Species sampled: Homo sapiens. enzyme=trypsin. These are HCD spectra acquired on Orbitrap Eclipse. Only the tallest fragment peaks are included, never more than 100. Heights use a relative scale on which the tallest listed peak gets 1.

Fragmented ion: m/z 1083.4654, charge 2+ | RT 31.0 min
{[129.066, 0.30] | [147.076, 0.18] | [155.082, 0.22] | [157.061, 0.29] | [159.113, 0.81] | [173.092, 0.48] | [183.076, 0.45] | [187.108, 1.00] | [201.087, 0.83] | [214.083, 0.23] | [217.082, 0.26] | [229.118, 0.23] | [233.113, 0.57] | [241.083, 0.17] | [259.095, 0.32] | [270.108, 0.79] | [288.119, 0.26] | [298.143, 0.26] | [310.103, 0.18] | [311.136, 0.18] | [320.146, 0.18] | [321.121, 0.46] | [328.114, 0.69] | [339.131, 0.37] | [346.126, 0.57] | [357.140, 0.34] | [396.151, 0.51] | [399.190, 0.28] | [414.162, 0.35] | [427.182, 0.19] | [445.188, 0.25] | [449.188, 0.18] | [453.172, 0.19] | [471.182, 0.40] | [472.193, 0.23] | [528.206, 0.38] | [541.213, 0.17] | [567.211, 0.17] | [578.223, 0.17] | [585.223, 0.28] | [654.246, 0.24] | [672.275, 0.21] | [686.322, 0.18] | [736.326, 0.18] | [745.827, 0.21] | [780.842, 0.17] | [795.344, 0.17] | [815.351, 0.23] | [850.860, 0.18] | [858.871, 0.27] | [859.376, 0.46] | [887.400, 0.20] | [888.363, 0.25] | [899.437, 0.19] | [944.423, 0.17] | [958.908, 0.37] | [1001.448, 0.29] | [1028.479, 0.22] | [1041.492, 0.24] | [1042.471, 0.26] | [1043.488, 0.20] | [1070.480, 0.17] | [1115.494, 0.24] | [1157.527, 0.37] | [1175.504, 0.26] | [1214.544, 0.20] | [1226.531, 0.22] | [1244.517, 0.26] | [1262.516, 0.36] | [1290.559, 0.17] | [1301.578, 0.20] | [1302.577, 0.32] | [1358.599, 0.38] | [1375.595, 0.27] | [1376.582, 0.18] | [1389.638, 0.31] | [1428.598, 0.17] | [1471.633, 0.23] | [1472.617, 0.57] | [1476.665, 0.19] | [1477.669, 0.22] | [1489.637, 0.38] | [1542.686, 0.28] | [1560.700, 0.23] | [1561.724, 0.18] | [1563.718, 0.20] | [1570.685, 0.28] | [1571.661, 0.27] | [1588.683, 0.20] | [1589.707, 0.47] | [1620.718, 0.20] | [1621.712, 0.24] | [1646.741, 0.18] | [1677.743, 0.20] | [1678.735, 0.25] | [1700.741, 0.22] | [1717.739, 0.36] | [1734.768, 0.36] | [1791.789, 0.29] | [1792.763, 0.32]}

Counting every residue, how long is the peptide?
22 amino acid residues.

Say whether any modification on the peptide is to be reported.
No, none.

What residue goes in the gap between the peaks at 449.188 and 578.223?
The match is glutamate (E): gap 129.035, residue mass 129.043.

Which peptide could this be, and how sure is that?
* EASSGGGGSSSNFHINVEESVD 99%

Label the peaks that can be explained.
internal SV at 187.108, b2 at 201.087, internal SV-CO at 159.113, b3-H2O at 270.108, internal EES-H2O at 328.114, internal EES at 346.126, y2 at 233.113, b16-NH3 at 1472.617, a2 at 173.092, b18++ at 859.376, b2-H2O at 183.076, b6-H2O at 471.182, b16 at 1489.637, b7-H2O at 528.206, b20-NH3++ at 958.908, b18 at 1717.739, b14 at 1262.516, y17 at 1734.768, b5-H2O at 414.162, b4-H2O at 357.140, y11 at 1302.577, internal EE at 259.095, y12 at 1389.638, y18 at 1791.789, b8-H2O at 585.223, b17-H2O at 1570.685, y17-H2O++ at 858.871, b15 at 1375.595, b17-NH3 at 1571.661, internal ES at 217.082, b3 at 288.119, b14-H2O at 1244.517, y16 iso1 at 1678.735, y15 iso1 at 1621.712, y9 at 1041.492, a17 at 1560.700, internal VE at 229.118, b16-H2O at 1471.633, y13 iso1 at 1477.669, b18-NH3 at 1700.741, b17 at 1588.683, y14 at 1563.718, y15 at 1620.718, y8-NH3 at 887.400, y16 at 1677.743, y13 at 1476.665, y12-H2O++ at 686.322, y3 at 320.146, b18-NH3++ at 850.860, b16-H2O++ at 736.326, y4 at 449.188, internal EE-H2O at 241.083, y5 at 578.223